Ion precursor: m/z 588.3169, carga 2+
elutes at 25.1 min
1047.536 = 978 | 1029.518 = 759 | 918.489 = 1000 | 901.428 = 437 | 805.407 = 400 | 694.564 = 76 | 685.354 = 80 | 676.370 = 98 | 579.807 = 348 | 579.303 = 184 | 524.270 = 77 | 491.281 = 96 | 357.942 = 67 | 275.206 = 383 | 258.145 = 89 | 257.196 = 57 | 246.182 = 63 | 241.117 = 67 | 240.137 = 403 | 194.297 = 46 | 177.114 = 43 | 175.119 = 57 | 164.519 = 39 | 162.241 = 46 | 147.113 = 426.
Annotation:
  147.113 y1
  240.137 b2-H2O
  241.117 b2-NH3
  257.196 y2-H2O
  258.145 b2
  275.206 y2
  491.281 y4
  524.270 y9^2+
  579.807 p-NH3^2+
  676.370 y6
  685.354 b6
  805.407 y7
  901.428 b8
  918.489 y8
  1029.518 b9
  1047.536 y9
First choice: KELENASEKK
Confidence in the match: very high
Lower-ranked matches: none found
Mass error: -0.1 ppm
Matched intensity: 90%
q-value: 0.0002
Protein: Protein DSS1 HOMOLOG ON CHROMOSOME V (DSS1(V), Q9FL96)
Precursor neutral mass: 1174.619 Da

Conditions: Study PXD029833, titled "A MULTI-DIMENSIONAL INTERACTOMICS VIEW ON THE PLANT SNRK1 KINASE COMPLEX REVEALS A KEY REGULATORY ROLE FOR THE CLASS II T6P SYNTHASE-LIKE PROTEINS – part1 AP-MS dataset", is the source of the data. Organism of origin: Arabidopsis thaliana. The digest was prepared with trypsin.